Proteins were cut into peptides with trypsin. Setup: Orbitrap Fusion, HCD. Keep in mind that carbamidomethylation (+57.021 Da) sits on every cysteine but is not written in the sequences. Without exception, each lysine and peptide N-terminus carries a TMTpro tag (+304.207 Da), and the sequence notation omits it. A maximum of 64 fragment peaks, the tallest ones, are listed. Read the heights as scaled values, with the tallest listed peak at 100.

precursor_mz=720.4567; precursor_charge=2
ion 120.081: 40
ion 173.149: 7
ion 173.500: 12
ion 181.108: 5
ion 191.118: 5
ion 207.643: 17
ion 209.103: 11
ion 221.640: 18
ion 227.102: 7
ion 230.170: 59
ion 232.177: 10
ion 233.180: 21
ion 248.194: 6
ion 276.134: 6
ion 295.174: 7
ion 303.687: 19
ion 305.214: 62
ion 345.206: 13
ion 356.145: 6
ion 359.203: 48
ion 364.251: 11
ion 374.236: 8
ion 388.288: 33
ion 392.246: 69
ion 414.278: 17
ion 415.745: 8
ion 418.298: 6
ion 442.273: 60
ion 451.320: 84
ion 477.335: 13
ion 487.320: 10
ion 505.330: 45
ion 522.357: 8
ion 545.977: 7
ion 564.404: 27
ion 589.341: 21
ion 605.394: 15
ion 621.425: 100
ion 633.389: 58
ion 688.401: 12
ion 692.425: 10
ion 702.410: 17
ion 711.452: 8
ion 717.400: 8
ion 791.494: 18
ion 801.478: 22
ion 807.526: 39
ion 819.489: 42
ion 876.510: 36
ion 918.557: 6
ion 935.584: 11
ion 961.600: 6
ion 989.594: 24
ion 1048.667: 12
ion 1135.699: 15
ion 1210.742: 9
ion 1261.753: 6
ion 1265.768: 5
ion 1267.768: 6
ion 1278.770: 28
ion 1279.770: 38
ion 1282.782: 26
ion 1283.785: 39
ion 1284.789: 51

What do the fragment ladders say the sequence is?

The uncharged mass of the precursor at m/z 720.4567 (2+) is 1438.899 Da.

Here is the y series, read from the C-terminus and starting from water plus a proton (19.018):
y1 451.320: +432.302 = K(+304.21)
y2 564.404: +113.084 = L/I
y3 621.425: +57.021 = G
y5 807.526: +186.101 = tentatively S + V, order unknown
y6 935.584: +128.058 = Q
y7 1048.667: +113.083 = L/I
Step from the final y ion to the whole peptide (MH+): 391.24 = S with the terminal +304.21

Start at 1.007 (a proton) and follow the b series from the N-terminus:
b1 392.246: +391.239 = S with the terminal +304.21
b2 505.330: +113.084 = L/I
b3 633.389: +128.059 = Q
b5 819.489: +186.100 = tentatively S + V, order unknown
b6 876.510: +57.021 = G
b7 989.594: +113.084 = L/I
Interval from the last b ion to the full peptide (MH+ less H2O): 432.30 = K(+304.21)

These steps get as far as SLQ(186.100 Da)GLK, leaving the gaps open. L = Leu or Ile.

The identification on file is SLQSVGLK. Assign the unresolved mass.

SV weighs 186.100, for the gap of 186.100.
The peptide's calculated mass is 1438.900 Da.

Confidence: firm, 98%
Peak assignments: 451.320 -> y1, 564.404 -> y2, 621.425 -> y3, 807.526 -> y5, 935.584 -> y6, 1048.667 -> y7, 392.246 -> b1, 505.330 -> b2, 633.389 -> b3, 819.489 -> b5, 876.510 -> b6, 989.594 -> b7, 918.557 -> y6-NH3, 487.320 -> b2-H2O, 702.410 -> b4-H2O, 801.478 -> b5-H2O, 364.251 -> a1, 477.335 -> a2, 605.394 -> a3, 791.494 -> a5, 961.600 -> a7, 711.452 -> precursor-H2O²⁺, 305.214 -> whole tag